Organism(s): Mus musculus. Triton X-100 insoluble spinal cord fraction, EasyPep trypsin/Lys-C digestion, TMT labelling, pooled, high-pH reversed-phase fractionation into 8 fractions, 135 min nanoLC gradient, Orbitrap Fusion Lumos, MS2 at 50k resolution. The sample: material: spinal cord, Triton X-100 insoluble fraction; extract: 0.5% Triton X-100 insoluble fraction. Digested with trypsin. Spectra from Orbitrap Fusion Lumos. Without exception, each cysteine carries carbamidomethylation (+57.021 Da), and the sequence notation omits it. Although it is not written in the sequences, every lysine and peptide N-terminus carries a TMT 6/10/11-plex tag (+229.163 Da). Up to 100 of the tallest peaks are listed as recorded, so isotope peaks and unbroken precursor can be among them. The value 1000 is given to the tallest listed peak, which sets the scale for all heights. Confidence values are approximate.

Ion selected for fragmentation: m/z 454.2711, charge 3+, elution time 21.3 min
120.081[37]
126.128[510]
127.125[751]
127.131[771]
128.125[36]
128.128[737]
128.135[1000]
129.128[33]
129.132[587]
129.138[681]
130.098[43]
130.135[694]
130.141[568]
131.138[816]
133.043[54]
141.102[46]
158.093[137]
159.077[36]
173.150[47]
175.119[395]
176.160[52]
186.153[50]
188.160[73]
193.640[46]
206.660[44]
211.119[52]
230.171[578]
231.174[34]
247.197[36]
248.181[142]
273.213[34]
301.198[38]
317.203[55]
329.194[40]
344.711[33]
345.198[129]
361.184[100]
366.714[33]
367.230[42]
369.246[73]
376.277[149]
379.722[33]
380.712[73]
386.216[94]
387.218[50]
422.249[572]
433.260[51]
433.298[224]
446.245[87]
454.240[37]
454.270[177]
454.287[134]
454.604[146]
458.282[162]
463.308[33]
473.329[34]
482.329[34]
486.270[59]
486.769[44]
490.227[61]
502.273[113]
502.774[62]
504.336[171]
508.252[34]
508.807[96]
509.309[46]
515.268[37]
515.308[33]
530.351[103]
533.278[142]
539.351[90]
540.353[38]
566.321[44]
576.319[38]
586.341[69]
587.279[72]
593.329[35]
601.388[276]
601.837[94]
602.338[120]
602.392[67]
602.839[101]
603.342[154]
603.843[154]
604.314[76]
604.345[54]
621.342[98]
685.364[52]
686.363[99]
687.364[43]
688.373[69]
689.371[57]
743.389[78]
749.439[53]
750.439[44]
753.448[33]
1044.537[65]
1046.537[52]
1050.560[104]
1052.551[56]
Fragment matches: 126.128 = reporter | 127.125 = reporter | 127.131 = reporter | 128.125 = reporter | 128.128 = reporter | 128.135 = reporter | 129.128 = reporter | 129.132 = reporter | 129.138 = reporter | 130.135 = reporter | 130.141 = reporter | 131.138 = reporter | 230.171 = whole tag | 231.174 = whole tag isotope | 301.198 = y4++ | 317.203 = a1 | 345.198 = b1 | 376.277 = y1 | 380.712 = b5++ | 433.298 = y2 | 446.245 = b2 | 454.270 = parent+++ | 454.604 = parent+++ isotope | 458.282 = y7++ | 504.336 = y3 | 508.807 = y8++ | 509.309 = y8++ isotope | 515.268 = b3-H2O | 533.278 = b3 | 576.319 = a4 | 601.388 = y4 | 602.392 = y4 isotope | 604.314 = b4 | 743.389 = b5-NH3
Leading candidate: DTSARPAGK [very high, 99%]
Mods: only the fixed ones; Calculated monoisotopic mass: 1359.7876 Da; Intensity explained: 66%; Bonds covered: 8 of 8; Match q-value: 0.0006; Organism: Mus musculus